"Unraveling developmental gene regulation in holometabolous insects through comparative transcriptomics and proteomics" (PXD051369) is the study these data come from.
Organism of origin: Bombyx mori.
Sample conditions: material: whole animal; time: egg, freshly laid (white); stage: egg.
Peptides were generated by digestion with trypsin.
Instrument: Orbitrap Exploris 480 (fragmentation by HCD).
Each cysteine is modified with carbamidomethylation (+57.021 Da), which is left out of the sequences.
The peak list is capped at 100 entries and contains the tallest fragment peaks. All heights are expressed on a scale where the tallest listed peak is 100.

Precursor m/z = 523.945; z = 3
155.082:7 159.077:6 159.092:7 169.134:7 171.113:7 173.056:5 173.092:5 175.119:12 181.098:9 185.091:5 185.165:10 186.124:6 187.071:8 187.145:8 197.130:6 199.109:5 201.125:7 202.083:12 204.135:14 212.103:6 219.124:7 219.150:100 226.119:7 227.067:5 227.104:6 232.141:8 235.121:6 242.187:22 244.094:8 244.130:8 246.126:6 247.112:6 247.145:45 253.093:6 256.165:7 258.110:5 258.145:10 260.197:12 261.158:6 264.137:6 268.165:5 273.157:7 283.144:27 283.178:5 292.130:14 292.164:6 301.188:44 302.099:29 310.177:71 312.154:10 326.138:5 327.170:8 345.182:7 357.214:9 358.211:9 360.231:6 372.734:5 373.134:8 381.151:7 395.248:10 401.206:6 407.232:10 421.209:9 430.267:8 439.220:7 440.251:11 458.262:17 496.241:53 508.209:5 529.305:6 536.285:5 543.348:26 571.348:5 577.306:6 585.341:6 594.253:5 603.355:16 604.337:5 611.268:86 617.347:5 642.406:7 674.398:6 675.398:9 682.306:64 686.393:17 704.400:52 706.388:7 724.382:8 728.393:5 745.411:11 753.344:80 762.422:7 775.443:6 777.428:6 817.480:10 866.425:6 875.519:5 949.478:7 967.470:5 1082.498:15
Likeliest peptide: FVLKDTIAAN(deam)GEYK, 0.99
Molecular formula: C72H112N16O23
Monoisotopic mass: 1568.8086 Da
Matched intensity: 58%
Backbone bonds with an ion: 11 of 13
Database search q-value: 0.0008
Measured neutral mass: 1568.813 Da
Matched peaks: 159.08 internal-AN(deam)-CO, 173.06 internal-N(deam)G, 187.07 internal-AN(deam), 219.15 a2, 242.19 internal-LK, 244.09 internal-AN(deam)G, 244.13 internal-KD, 247.15 b2, 256.17 internal-IAA, 258.11 internal-AAN(deam), 292.16 y2-H2O, 302.10 internal-N(deam)GE, 310.18 y2, 357.21 internal-LKD, 360.23 b3, 373.13 internal-AN(deam)GE, 401.21 internal-DTIA, 421.21 y3-H2O, 439.22 y3, 458.26 internal-LKDT, 496.24 y4, 585.34 b5-H2O, 603.36 b5, 611.27 y5, 682.31 y6, 686.39 b6-H2O, 704.40 b6, 753.34 y7, 817.48 b7, 866.43 y8, 967.47 y9, 1082.50 y10